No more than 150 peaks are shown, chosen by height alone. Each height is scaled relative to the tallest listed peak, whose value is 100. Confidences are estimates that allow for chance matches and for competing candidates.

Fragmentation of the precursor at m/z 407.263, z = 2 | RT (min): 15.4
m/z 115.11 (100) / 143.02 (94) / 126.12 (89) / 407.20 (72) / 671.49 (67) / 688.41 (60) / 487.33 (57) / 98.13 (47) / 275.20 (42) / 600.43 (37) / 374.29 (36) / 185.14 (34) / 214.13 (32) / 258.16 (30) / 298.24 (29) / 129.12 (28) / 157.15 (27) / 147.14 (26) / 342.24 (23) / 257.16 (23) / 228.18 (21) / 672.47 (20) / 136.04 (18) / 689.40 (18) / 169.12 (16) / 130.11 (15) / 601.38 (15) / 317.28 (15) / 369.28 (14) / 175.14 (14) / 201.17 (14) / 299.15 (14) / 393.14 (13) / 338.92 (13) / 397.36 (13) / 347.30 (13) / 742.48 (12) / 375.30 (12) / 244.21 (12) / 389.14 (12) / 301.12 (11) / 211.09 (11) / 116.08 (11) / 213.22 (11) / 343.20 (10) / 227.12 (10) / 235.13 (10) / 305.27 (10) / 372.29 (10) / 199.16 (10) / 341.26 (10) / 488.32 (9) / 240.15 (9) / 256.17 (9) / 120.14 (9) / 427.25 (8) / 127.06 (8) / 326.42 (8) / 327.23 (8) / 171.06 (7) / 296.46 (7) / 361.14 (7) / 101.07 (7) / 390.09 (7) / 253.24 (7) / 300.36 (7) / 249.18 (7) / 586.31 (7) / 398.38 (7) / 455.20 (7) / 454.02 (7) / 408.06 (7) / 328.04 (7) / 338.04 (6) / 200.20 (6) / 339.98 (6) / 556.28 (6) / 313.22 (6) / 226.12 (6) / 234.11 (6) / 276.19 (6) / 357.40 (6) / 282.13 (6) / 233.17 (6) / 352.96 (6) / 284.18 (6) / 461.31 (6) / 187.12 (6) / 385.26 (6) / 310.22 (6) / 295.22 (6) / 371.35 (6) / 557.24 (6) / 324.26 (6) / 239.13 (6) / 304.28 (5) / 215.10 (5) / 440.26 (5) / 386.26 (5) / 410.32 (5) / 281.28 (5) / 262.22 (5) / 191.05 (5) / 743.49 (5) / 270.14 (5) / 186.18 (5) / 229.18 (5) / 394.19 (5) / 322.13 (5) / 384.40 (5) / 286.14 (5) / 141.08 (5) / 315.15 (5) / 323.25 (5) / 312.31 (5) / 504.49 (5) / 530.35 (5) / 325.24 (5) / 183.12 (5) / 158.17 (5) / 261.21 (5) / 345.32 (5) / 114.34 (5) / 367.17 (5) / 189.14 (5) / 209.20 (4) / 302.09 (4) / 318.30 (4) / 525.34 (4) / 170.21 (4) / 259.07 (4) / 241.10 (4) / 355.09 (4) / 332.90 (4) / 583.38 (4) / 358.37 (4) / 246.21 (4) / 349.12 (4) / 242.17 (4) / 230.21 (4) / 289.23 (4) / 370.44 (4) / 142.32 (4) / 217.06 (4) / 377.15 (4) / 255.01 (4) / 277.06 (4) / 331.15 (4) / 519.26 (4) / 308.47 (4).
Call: AAALLVQK
Match probability: 99%
Modifications: none; Molecular formula: C37H68N10O10; Calculated mass: 812.5120 Da; Cleavages seen: 7 of 7; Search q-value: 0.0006; Protein's organism: Ruminiclostridium cellulolyticum; Order taken from the database: none
Interpreted peaks:
m/z 115.11: a2
m/z 129.12: y1-18
m/z 143.02: b2
m/z 147.14: y1
m/z 214.13: b3
m/z 244.21: y4^2
m/z 257.16: y2-18
m/z 275.20: y2
m/z 374.29: y3
m/z 375.30: y3 isotope
m/z 440.26: b5
m/z 487.33: y4
m/z 488.32: y4 isotope
m/z 600.43: y5
m/z 601.38: y5 isotope
m/z 671.49: y6
m/z 672.47: y6 isotope
m/z 742.48: y7
m/z 743.49: y7 isotope

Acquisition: The sample: organism: Ruminiclostridium cellulolyticum + Desulfovibrio vulgaris + Methanospirillum hungatei + Methanosaeta concilii; strain: H10 + Hildenborough + JF-1 + GP6; material: cells (quad-culture cell pellet); medium: modified VM medium with 10 g/L cellulose. Proteins were cut into peptides with trypsin. How were the spectra acquired? On LTQ Orbitrap Elite, using HCD. Fragment m/z values are accurate only to about 0.5.